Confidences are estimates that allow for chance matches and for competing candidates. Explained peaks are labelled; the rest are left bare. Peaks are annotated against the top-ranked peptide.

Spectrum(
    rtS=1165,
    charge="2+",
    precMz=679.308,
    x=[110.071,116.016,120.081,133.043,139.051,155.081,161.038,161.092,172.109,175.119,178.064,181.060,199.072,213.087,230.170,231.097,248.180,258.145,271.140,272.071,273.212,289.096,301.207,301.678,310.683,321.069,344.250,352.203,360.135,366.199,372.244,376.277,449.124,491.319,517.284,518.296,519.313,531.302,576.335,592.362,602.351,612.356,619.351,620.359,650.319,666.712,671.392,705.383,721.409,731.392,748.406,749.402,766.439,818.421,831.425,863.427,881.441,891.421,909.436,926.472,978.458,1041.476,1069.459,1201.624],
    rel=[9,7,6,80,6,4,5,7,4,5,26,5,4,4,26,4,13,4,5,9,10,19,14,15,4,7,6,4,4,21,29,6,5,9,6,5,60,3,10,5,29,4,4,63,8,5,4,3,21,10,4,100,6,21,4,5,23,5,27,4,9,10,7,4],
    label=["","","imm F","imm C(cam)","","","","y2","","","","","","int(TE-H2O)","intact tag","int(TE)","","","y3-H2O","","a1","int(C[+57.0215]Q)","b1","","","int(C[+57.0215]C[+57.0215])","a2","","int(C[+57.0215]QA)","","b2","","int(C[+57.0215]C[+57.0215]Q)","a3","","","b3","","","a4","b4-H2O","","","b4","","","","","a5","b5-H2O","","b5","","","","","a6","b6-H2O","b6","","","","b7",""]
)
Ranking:
#1 [+229.1629]-AAFTEC[+57.0215]C[+57.0215]QAA (confidence 0.99)
PTMs: a TMT 6/10/11-plex tag on the N-terminus, carbamidomethylation on C6 and carbamidomethylation on C7
Theoretical neutral mass: 1356.6005 Da
Backbone bonds with an ion: 8 of 9
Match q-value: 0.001
Species: Homo sapiens
Specificity: one end was not made by the enzyme
Order taken from the database: none

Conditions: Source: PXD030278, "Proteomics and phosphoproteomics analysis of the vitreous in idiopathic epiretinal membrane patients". Taxon: Homo sapiens. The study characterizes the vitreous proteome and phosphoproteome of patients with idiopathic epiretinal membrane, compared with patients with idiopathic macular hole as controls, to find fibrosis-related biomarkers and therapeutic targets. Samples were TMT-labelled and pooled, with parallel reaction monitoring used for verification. Sample conditions: material: vitreous humor. Proteolysis: trypsin. Which instrument and fragmentation? Orbitrap Exploris 480 and HCD.